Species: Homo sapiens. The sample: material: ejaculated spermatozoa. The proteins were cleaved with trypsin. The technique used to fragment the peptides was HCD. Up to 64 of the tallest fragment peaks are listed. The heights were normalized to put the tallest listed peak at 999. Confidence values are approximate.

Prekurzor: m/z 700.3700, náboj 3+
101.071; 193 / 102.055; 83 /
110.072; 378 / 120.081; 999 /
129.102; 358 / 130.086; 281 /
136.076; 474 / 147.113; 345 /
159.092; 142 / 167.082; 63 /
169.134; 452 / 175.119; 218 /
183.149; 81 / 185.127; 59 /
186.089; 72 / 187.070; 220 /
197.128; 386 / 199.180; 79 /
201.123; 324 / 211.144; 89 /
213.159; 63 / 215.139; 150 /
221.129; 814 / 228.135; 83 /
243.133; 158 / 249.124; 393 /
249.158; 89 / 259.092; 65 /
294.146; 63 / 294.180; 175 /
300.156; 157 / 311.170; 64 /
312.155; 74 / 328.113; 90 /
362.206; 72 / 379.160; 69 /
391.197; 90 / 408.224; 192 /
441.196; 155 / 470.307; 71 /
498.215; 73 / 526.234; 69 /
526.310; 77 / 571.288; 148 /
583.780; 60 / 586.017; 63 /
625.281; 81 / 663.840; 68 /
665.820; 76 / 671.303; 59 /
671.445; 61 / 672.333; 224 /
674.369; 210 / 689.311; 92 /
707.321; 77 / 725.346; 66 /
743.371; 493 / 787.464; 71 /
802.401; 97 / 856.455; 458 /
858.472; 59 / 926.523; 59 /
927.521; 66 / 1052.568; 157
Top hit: TFIEESLLNPVIATYNFK
Assignment confidence: highly likely, 90%
Other possibilities: none close
Modifications: none
Formula: C99H151N21O29
Monoisotopic mass: 2098.0987 Da
Matched intensity: 70%
Bonds covered: 11 of 17
Protein: Protein STPG4 (STPG4, Q8N801)
Residues: 59-76
Protein's organism: Homo sapiens
Observed mass: 2098.088 Da
Order not fixed by the main ion series: T1-F2, E4-S6, L7-N9, P10-V11
Fragment annotation:
y1	147.113
y2	294.180
y3	408.224
y4	571.288
y5	672.333
y6	743.371
y7	856.455
y9	1052.568
b2	249.124
b3	362.206
b6	707.321
y1-H2O	129.102
y1-NH3	130.086
y3-NH3	391.197
b6-H2O	689.311
b7-H2O	802.401
a2	221.129
PV-CO internal	169.134
IA internal	185.127
PV internal	197.128
SL internal	201.123
VI internal	213.159
IE-CO internal	215.139
LN internal	228.135
IE internal	243.133
EE internal	259.092
NPV internal	311.170
TYN internal	379.160
E immonium	102.055
F immonium	120.081
Y immonium	136.076